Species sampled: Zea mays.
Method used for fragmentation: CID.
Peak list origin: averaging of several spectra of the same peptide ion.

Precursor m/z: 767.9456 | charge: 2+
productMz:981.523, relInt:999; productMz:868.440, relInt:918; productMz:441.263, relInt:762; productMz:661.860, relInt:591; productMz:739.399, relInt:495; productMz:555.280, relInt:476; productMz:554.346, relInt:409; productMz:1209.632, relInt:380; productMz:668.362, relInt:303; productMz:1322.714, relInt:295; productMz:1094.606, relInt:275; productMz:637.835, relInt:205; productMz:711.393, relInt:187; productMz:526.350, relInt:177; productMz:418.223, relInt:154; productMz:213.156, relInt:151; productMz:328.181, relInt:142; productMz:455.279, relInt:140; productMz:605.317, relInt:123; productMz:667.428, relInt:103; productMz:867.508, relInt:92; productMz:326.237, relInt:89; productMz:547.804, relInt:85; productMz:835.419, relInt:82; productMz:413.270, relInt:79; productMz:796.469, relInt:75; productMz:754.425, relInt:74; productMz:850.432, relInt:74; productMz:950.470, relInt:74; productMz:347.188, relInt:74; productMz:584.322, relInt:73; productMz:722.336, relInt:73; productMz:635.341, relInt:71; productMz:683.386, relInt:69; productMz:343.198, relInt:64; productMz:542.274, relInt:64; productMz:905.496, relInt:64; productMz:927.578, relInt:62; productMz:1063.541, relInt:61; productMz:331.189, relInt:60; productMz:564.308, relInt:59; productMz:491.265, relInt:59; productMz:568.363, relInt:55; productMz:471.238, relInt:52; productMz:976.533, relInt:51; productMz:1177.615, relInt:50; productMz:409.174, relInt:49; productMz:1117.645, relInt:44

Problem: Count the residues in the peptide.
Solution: The peptide is 14 residues long.

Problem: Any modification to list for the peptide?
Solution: None to report.

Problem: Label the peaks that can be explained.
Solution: y3 at 347.188, y4 at 418.223, y5 at 555.280, y6 at 668.362, y7 at 739.399, y8 at 868.440, y9 at 981.523, y9^2+ at 491.265, y10 at 1094.606, y10^2+ at 547.804, y11 at 1209.632, y11^2+ at 605.317, y12 at 1322.714, y12^2+ at 661.860, y13^2+ at 711.393, b2 at 213.156, b3 at 326.237, b4 at 441.263, b5 at 554.346, b6 at 667.428, b7 at 796.469, b8 at 867.508, b10 at 1117.645, y8-H2O at 850.432, a4 at 413.270, a5 at 526.350, internal-VLD at 328.181, internal-HAAE at 409.174, internal-LDII at 455.279, internal-DIIE at 471.238

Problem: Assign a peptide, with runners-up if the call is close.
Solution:
* IVLDIIEAIHAAEK (prob. 0.99)